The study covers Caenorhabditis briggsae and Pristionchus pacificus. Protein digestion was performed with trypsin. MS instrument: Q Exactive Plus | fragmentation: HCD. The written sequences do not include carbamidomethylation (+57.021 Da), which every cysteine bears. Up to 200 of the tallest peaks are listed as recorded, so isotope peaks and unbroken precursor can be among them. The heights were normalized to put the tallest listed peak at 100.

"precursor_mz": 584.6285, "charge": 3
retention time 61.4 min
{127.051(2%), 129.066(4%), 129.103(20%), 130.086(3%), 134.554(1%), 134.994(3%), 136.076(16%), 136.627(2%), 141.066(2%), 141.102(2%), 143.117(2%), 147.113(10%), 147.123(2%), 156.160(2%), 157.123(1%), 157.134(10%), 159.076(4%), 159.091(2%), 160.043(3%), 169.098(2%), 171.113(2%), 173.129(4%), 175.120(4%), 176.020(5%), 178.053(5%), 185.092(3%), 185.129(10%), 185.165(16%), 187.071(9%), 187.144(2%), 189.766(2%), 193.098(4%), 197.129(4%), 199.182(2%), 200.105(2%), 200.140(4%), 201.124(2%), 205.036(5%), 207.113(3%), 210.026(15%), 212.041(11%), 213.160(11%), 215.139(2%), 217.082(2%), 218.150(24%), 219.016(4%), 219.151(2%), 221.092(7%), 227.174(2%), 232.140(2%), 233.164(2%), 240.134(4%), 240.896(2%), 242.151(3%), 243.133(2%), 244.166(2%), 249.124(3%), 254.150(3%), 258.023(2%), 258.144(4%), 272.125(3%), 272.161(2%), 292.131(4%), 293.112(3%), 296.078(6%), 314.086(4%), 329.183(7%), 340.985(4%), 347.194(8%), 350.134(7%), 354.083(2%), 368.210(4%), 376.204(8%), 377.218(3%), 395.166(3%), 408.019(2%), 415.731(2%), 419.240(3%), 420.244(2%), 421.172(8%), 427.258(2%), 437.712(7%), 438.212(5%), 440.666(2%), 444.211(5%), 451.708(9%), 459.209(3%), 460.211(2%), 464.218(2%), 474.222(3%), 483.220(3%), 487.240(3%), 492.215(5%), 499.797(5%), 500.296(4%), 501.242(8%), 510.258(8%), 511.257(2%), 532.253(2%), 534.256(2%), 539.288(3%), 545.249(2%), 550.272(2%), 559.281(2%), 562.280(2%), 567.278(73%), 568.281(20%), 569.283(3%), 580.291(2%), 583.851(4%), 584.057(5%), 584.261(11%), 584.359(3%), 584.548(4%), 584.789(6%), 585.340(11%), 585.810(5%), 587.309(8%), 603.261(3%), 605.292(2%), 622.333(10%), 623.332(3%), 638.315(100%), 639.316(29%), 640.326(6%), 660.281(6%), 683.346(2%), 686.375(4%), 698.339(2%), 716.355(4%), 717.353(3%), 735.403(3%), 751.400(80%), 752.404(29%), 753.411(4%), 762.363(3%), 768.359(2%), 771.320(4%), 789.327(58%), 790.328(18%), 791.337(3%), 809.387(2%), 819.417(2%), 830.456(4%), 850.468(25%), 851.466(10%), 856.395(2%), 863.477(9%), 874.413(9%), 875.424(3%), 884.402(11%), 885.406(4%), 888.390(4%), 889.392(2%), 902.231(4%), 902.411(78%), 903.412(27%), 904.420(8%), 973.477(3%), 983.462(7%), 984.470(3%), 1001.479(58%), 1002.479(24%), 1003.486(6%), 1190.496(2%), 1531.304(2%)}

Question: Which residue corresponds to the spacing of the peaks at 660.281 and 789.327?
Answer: Peak-to-peak difference 129.046; matches glutamate (E), residue mass 129.043.

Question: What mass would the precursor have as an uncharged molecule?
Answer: Computed: 1750.864 Da. Method: (m/z − 1.00728) × 3.

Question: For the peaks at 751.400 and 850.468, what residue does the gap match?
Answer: gap=99.068; residue=valine (V); residue mass=99.068

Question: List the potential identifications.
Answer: GEEKTDEIVIAGYEAK, 99%

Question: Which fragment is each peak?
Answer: 147.113 = y1 | 218.150 = y2 | 347.194 = y3 | 510.258 = y4 | 567.278 = y5 | 638.315 = y6 | 751.400 = y7 | 376.204 = y7(2+) | 850.468 = y8 | 187.071 = b2 | 444.211 = b4 | 660.281 = b6 | 789.327 = b7 | 395.166 = b7(2+) | 902.411 = b8 | 451.708 = b8(2+) | 1001.479 = b9 | 501.242 = b9(2+) | 129.103 = y1-H2O | 130.086 = y1-NH3 | 200.140 = y2-H2O | 201.124 = y2-NH3 | 329.183 = y3-H2O | 771.320 = b7-H2O | 884.402 = b8-H2O | 983.462 = b9-H2O | 159.076 = a2 | 874.413 = a8 | 129.066 = int. AG | 157.134 = int. IA-CO | 185.129 = int. IA | 185.165 = int. IV-CO | 193.098 = int. GY-CO | 213.160 = int. IV | 215.139 = int. EI-CO | 217.082 = int. TD | 221.092 = int. GY | 240.134 = int. EK-H2O | 242.151 = int. IAG | 243.133 = int. EI | 258.144 = int. EK | 292.131 = int. AGY | 293.112 = int. YE | 350.134 = int. GYE | 421.172 = int. AGYE | 459.209 = int. TDEI | 474.222 = int. EKTD | 136.076 = immonium Y | 219.151 = y2 iso1 | 511.257 = y4 iso1 | 568.281 = y5 iso1 | 569.283 = y5 iso2 | 639.316 = y6 iso1 | 752.404 = y7 iso1 | 753.411 = y7 iso2 | 790.328 = b7 iso1 | 791.337 = b7 iso2 | 851.466 = y8 iso1 | 875.424 = a8 iso1 | 885.406 = b8-H2O iso1 | 903.412 = b8 iso1 | 904.420 = b8 iso2 | 984.470 = b9-H2O iso1 | 1002.479 = b9 iso1 | 1003.486 = b9 iso2

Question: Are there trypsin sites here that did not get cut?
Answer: The number of missed sites is 1: after K4.